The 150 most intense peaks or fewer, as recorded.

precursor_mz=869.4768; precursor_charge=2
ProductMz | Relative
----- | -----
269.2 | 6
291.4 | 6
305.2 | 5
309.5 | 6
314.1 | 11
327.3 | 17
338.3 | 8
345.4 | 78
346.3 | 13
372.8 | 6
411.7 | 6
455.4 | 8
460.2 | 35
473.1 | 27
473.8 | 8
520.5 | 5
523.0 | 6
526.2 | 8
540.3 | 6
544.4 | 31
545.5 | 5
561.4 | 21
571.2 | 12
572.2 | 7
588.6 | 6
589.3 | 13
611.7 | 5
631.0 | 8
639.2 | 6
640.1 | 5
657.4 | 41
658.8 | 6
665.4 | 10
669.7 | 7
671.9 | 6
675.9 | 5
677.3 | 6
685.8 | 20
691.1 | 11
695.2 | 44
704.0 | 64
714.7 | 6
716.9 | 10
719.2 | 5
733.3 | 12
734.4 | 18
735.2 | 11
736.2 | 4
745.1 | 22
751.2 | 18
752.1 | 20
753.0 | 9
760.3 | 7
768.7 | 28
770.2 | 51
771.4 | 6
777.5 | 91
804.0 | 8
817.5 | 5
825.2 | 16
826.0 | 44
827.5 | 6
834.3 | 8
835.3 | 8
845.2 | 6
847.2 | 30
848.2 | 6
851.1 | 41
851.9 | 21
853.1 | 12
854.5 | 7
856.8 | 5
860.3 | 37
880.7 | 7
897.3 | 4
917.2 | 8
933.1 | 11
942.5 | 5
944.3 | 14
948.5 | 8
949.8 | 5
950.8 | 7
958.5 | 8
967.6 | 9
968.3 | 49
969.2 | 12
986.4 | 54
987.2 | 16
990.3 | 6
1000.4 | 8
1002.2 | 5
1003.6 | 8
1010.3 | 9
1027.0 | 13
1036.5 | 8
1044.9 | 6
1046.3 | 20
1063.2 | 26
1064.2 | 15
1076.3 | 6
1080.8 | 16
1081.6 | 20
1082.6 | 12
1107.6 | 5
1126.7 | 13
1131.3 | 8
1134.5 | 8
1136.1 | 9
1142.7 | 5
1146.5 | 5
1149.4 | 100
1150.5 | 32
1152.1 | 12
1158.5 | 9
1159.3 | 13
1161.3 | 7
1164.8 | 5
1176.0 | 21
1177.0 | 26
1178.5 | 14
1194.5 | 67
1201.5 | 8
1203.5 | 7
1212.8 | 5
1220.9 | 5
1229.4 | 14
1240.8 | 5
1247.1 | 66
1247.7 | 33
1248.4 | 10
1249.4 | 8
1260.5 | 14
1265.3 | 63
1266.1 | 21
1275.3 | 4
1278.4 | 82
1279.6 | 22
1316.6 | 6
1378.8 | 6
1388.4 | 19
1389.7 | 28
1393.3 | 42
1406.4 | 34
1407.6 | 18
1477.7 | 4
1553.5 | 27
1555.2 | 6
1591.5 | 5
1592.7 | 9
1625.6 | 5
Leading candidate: SPFQEYTDLLAKPTK 0.99
Explained intensity: 51%; Cleavages seen: 11 of 14; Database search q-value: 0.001; Observed mass: 1736.939 Da; Residues the ladder does not order: T7-D8, P13-K15
What each peak is: 314.1 is b3-H2O | 345.4 is y3 | 460.2 is b4 | 473.1 is y4 | 526.2 is y5-H2O | 544.4 is y5 | 545.5 is y5 13C | 571.2 is b5-H2O | 589.3 is b5 | 657.4 is y6 | 704.0 is y12^2+ | 735.2 is b6-NH3 | 736.2 is b6-NH3 13C | 752.1 is b6 | 753.0 is b6 13C | 770.2 is y7 | 777.5 is y13^2+ | 826.0 is y14^2+ | 835.3 is b7-H2O | 860.3 is prec-H2O^2+ | 968.3 is b8 | 969.2 is b8 13C | 986.4 is y9 | 1063.2 is b9-H2O | 1064.2 is b9-H2O 13C | 1149.4 is y10 | 1150.5 is y10 13C | 1194.5 is b10 | 1248.4 is b11-NH3 | 1249.4 is b11-NH3 13C | 1260.5 is y11-H2O | 1265.3 is b11 | 1278.4 is y11 | 1279.6 is y11 13C | 1389.7 is y12-NH3 | 1393.3 is b12 | 1406.4 is y12 | 1553.5 is y13

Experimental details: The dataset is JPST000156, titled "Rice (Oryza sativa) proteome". Sample from Oryza sativa. The sample: material: undifferentiated cultured cells; extract: tryptic digest; fraction: SCX fraction 5. Digestion: trypsin. Spectra from LTQ Orbitrap. Expect fragment mass errors of up to 0.5 m/z.